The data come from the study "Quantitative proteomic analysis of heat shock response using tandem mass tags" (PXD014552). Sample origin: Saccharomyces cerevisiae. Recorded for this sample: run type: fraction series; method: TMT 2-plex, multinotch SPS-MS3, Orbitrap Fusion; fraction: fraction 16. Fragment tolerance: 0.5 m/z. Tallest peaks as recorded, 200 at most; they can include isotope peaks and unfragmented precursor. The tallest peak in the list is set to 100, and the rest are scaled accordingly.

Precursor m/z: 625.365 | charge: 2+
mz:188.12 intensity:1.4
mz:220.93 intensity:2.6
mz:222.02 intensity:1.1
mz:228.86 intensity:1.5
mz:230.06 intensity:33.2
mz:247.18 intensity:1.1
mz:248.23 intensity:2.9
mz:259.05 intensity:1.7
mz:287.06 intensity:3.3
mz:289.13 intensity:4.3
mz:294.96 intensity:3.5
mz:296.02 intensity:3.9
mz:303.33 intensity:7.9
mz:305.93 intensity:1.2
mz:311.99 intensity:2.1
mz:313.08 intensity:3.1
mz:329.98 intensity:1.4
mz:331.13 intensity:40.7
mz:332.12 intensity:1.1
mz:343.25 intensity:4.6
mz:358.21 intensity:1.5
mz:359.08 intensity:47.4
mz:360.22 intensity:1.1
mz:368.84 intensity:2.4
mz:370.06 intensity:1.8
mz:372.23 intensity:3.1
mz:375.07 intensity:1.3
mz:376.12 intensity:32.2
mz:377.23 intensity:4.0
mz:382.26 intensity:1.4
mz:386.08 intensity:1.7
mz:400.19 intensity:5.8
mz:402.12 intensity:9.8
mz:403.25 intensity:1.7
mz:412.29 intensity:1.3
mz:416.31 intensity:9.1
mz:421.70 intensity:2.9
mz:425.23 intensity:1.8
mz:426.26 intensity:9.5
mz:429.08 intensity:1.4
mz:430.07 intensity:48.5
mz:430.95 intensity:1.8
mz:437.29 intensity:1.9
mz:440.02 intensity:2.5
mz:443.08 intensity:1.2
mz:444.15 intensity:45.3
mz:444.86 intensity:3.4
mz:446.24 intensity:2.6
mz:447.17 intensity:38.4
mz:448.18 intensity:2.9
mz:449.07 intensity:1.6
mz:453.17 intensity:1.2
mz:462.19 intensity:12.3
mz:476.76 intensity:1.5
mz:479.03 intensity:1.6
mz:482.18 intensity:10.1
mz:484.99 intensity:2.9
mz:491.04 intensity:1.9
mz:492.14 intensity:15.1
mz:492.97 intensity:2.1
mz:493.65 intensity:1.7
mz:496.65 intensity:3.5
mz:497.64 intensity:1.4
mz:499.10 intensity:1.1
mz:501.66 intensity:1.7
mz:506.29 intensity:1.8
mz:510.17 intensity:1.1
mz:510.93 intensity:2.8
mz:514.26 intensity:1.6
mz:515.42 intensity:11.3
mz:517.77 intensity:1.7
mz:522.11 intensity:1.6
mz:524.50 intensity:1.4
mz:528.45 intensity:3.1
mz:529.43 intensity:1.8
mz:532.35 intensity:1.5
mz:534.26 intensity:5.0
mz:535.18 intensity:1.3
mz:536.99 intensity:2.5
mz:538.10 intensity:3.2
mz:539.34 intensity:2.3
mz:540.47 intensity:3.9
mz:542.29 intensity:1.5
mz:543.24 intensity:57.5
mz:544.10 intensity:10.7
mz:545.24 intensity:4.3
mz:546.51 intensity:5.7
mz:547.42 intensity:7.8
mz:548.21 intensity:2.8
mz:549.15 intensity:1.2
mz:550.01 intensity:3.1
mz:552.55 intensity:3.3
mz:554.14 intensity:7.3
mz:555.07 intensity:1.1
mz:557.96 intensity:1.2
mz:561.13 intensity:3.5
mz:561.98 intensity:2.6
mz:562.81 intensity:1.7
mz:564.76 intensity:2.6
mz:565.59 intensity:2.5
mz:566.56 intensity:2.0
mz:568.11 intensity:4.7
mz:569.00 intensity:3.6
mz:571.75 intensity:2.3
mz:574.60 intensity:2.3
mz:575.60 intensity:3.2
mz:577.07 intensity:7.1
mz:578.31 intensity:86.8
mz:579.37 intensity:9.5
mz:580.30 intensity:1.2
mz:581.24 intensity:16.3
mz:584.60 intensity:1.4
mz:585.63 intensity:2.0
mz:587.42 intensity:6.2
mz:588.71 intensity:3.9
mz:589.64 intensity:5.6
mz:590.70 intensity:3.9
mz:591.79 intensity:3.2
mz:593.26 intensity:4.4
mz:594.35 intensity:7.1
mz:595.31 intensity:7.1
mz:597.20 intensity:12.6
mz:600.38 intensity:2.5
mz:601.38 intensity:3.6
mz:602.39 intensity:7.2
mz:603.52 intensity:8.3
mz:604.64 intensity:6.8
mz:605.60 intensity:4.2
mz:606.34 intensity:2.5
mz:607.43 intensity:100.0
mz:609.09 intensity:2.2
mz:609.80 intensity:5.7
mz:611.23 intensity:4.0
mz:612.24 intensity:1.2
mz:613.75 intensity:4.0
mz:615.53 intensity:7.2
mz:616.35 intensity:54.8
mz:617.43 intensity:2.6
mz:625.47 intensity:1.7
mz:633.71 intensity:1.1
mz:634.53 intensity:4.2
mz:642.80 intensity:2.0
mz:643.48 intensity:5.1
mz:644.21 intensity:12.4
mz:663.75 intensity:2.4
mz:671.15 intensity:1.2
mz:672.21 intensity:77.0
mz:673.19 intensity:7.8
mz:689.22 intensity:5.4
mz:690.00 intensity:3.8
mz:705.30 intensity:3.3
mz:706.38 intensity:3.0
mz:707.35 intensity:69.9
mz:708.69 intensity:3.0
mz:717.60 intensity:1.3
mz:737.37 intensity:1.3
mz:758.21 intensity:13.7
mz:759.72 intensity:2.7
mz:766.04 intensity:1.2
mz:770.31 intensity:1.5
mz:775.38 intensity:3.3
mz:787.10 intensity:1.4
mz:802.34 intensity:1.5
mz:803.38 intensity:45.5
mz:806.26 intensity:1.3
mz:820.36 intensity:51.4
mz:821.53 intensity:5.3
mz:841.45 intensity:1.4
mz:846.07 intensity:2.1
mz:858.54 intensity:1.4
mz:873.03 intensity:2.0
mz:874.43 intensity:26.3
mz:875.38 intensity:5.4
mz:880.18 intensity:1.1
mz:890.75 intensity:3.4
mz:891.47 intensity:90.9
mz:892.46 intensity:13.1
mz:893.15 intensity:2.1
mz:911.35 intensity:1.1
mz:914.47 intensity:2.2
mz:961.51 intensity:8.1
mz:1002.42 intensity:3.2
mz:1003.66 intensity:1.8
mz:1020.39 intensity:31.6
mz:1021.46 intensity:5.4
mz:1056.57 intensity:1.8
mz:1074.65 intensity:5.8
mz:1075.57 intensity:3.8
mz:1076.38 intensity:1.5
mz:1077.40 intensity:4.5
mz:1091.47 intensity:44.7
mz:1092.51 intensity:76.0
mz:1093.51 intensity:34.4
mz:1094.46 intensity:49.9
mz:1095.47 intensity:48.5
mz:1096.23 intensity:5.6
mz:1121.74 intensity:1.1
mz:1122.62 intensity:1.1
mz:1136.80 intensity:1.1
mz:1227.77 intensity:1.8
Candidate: (tmt)-EALEMAK(tmt) (probable, 85%); (tmt)-K(gg)ANYAAIR (outside chance, 10%)
Elemental formula: C49[13C]8H98N10[15N]2O16S; Explained intensity: 46%; Bond coverage: 6 of 6; Observed mass: 1248.715 Da
What each peak is (first sequence): 331.13 -> a1 | 359.08 -> b1 | 360.22 -> b1+i | 376.12 -> y1 | 377.23 -> y1+i | 402.12 -> a2 | 430.07 -> b2 | 430.95 -> b2+i | 447.17 -> y2 | 448.18 -> y2+i | 515.42 -> a3 | 543.24 -> b3 | 544.10 -> b3+i | 578.31 -> y3 | 579.37 -> y3+i | 616.35 -> precursor-H2O^2 | 644.21 -> a4 | 672.21 -> b4 | 673.19 -> b4+i | 707.35 -> y4 | 803.38 -> b5 | 820.36 -> y5 | 821.53 -> y5+i | 874.43 -> b6 | 875.38 -> b6+i | 891.47 -> y6 | 892.46 -> y6+i